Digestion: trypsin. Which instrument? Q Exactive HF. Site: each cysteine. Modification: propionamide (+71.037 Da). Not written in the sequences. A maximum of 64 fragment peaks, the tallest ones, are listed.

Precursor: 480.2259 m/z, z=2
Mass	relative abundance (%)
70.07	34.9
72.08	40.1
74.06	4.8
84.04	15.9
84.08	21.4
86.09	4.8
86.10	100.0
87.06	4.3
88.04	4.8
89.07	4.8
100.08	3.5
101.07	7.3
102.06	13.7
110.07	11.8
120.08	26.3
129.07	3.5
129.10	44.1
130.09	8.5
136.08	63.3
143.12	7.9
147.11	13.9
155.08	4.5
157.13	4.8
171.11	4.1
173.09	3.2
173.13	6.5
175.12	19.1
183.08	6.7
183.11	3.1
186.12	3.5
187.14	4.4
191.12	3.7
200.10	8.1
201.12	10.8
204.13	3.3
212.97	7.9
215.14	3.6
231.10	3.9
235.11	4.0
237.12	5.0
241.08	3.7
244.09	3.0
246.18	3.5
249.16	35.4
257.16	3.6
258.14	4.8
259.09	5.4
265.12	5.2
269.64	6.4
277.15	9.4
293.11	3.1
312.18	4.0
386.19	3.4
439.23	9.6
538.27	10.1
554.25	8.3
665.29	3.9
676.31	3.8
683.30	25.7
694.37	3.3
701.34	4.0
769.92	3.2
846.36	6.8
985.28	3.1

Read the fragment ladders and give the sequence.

The precursor m/z of 480.2259 at charge 2+ translates to a neutral mass of 958.437 Da.

y series, read from the C-terminus, beginning at water plus a proton (19.018):
y1 175.12: +156.10 = R
y3 439.23: +264.11 = a mass that would fit T + Y
y4 554.25: +115.02 = D
y5 683.30: +129.05 = E
y6 846.36: +163.06 = Y
Last y ion to whole peptide (MH+): 113.08 = L/I

The steps fix LYED[264.11 Da]R, where a mass stands for residues that they leave open. L = Leu or Ile.

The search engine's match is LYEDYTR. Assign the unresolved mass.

- YT: calculated 264.111, observed 264.11
Calculated mass 958.440 Da; observed 958.437 Da.

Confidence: very high, 98%
Peak annotations: 86.10 [imm L/I]; 136.08 [imm Y]; 249.16 [a2]; 683.30 [y5]; 175.12 [y1]; 84.04 [imm E-H2O]; 102.06 [imm E]; 439.23 [y3]; 277.15 [b2]; 554.25 [y4]; 846.36 [y6]; 74.06 [imm T]; 88.04 [imm D]; 665.29 [y5-H2O]